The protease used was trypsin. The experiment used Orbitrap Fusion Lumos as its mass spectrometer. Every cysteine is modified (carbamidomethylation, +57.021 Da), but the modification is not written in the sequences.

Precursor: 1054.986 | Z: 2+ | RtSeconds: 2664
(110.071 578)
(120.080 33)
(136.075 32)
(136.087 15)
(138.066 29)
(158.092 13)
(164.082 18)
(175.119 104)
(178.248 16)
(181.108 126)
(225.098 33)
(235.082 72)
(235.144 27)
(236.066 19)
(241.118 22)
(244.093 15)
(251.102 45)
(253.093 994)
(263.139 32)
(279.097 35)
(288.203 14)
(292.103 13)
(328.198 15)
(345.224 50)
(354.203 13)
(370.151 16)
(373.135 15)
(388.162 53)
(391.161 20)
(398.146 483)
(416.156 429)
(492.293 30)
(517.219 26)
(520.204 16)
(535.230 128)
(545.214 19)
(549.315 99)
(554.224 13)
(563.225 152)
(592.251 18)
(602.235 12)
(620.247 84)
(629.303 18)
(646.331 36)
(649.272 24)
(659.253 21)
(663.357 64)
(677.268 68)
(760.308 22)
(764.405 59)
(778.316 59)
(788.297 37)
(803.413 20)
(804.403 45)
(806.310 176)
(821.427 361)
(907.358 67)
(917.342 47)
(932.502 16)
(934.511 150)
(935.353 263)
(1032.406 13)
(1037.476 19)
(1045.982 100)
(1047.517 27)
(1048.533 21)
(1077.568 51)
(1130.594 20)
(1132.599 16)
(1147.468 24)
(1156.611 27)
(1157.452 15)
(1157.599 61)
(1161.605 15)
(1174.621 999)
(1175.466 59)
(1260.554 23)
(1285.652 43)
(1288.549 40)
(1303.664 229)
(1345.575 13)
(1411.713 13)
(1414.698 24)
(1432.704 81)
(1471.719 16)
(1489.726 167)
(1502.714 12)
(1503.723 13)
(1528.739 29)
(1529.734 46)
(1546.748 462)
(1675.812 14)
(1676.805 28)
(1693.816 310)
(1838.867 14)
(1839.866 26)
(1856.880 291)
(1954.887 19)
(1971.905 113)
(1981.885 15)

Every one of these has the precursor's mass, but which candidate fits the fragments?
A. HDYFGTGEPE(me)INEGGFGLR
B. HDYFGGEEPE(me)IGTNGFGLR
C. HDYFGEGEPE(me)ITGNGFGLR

B fits best.

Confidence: probable
Fragment assignments: {"175.119": "y1", "288.203": "y2", "345.224": "y3", "492.293": "y4", "549.315": "y5", "663.357": "y6", "764.405": "y7", "821.427": "y8", "934.511": "y9", "1077.568": "y10", "1174.621": "y11", "1303.664": "y12", "1432.704": "y13", "1489.726": "y14", "1546.748": "y15", "1693.816": "y16", "1856.880": "y17", "1971.905": "y18", "253.093": "b2", "416.156": "b3", "563.225": "b4", "620.247": "b5", "677.268": "b6", "806.310": "b7", "935.353": "b8", "1032.406": "b9", "1175.466": "b10", "1288.549": "b11", "1345.575": "b12", "158.092": "y1-NH3", "328.198": "y3-NH3", "646.331": "y6-NH3", "803.413": "y8-H2O", "804.403": "y8-NH3", "1156.611": "y11-H2O", "1157.599": "y11-NH3", "1285.652": "y12-H2O", "1414.698": "y13-H2O", "1471.719": "y14-H2O", "1528.739": "y15-H2O", "1529.734": "y15-NH3", "1675.812": "y16-H2O", "1676.805": "y16-NH3", "1838.867": "y17-H2O", "1839.866": "y17-NH3", "1954.887": "y18-NH3", "235.082": "b2-H2O", "398.146": "b3-H2O", "545.214": "b4-H2O", "602.235": "b5-H2O", "659.253": "b6-H2O", "788.297": "b7-H2O", "917.342": "b8-H2O", "1157.452": "b10-H2O", "225.098": "a2", "388.162": "a3", "535.230": "a4", "592.251": "a5", "649.272": "a6", "778.316": "a7", "907.358": "a8", "1147.468": "a10", "1260.554": "a11", "1045.982": "precursor-H2O 2+", "241.118": "int(PE(me))", "244.093": "int(GGE)", "251.102": "int(DY-CO)", "279.097": "int(DY)", "354.203": "int(PE(me)I)", "373.135": "int(GGEE)", "391.161": "int(FGGE)", "110.071": "immonium H", "120.080": "immonium F", "136.075": "immonium Y"}